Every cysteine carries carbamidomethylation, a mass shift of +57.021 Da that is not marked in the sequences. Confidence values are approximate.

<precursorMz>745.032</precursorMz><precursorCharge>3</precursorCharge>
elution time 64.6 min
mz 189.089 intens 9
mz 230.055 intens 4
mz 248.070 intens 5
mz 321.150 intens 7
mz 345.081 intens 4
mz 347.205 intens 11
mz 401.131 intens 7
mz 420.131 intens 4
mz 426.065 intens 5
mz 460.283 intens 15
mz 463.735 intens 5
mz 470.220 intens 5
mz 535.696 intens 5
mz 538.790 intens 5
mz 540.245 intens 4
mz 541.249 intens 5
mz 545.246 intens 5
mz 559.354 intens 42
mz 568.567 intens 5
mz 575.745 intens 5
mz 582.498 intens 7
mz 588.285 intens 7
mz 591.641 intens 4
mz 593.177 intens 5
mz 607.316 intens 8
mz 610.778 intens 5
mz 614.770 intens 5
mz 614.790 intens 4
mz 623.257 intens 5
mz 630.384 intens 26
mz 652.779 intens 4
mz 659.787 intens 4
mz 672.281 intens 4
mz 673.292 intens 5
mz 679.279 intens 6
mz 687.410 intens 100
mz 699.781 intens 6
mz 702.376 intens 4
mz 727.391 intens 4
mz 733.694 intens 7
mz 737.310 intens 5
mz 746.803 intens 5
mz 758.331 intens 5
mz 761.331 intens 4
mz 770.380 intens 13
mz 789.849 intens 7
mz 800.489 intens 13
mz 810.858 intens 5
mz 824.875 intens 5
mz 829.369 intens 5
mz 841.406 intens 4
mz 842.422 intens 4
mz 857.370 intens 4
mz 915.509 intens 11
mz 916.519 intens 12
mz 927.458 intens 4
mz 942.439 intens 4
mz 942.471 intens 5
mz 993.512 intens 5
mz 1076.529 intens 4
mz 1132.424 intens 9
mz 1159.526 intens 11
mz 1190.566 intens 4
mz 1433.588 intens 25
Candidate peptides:
1) STIPHAYATTDCDLGAVLTAR (0.99)
Mods: only the fixed ones; Elemental formula: C95H153N27O33S; Monoisotopic mass: 2232.0845 Da; Matched intensity: 55%; Bond coverage: 13 of 20; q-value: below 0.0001; Protein match: Pyruvate dehydrogenase protein X component (PDHX, P22439); Neutral mass: 2232.074 Da
Peak annotations: 347.205 -> y3, 460.283 -> y4, 559.354 -> y5, 630.384 -> y6, 687.410 -> y7, 800.489 -> y8, 915.509 -> y9, 1190.566 -> y11, 189.089 -> b2, 607.316 -> b6, 770.380 -> b7, 841.406 -> b8, 942.471 -> b9, 659.787 -> b12++, 1433.588 -> b13, 916.519 -> y9 M+1

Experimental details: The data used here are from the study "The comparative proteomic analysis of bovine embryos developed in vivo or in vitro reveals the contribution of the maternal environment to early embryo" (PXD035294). Sample: Bos taurus. Enzyme used for proteolysis: trypsin. Spectra were acquired on timsTOF.